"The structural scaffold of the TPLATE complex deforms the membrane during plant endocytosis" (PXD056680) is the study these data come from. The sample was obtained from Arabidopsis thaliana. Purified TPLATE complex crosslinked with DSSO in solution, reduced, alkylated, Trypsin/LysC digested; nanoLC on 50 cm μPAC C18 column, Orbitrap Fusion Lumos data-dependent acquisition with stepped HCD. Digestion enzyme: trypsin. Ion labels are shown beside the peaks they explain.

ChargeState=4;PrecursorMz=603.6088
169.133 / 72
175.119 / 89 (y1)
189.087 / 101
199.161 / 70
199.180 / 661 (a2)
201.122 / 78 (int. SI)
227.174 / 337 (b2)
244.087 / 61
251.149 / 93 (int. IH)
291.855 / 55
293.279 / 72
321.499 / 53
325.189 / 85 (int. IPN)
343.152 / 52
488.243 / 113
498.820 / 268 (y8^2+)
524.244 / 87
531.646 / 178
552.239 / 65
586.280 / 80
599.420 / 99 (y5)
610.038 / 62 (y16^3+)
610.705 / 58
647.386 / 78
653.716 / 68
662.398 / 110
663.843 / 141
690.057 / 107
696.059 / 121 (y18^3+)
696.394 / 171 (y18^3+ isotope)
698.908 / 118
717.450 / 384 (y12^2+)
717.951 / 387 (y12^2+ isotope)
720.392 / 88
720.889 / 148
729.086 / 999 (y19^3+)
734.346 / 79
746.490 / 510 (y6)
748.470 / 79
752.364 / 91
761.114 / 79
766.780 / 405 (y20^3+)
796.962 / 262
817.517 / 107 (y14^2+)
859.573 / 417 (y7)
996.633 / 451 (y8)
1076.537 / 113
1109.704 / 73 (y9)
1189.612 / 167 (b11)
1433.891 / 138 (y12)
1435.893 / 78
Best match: ILVEEGHSIPNLIHIFLLVVR
Confidence: secure, 99%
Other possibilities: none close
Formula: C114H187N29O28 | Calculated mass: 2410.4100 Da | Backbone bonds with an ion: 13 of 20 | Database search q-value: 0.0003